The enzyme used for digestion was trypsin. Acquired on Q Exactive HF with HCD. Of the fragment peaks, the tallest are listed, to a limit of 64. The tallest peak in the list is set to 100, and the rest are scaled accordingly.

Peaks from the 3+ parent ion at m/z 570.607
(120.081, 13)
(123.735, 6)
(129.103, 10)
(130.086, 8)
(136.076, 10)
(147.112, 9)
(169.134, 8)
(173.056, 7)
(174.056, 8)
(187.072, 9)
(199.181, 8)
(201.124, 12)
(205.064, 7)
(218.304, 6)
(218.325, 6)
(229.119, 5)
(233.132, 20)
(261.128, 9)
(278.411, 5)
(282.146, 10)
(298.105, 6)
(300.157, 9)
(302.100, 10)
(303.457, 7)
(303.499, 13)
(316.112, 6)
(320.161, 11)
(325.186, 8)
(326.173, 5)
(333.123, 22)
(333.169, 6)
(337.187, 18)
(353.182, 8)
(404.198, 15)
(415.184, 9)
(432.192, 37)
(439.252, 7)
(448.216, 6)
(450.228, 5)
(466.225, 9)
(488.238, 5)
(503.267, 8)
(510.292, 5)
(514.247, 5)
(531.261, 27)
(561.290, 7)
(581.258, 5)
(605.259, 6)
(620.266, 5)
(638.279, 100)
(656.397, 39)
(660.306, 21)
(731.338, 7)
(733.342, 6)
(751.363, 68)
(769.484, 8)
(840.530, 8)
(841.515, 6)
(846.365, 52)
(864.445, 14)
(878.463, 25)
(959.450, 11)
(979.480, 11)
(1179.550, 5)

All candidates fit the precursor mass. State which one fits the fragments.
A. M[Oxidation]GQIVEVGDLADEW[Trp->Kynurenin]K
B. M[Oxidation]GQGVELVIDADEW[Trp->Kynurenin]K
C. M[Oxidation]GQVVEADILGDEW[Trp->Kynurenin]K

C
b and y ions matched: 6 for A, 8 for B and 17 for C.

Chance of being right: 0.90
Identified fragments:
129.103: y1-H2O+
130.086: y1-NH3+
147.112: y1+
173.056: GD internal
187.072: AD internal
201.124: VE-CO internal
205.064: b2+
229.119: VE internal
282.146: VEA-H2O internal
298.105: EAD-H2O internal
300.157: VEA internal
302.100: GDE internal
316.112: EAD internal
320.161: y2-NH3+
333.123: b3+
337.187: y2+
404.198: a4+
415.184: VEAD internal
432.192: b4+
448.216: y3-H2O+
466.225: y3+
503.267: a5+
531.261: b5+
581.258: y4+
620.266: y5-H2O+
638.279: y5+
660.306: b6+
731.338: b7+
733.342: y6-H2O+
751.363: y6+
846.365: b8+
864.445: y7+
959.450: b9+
979.480: y8+
1179.550: y10+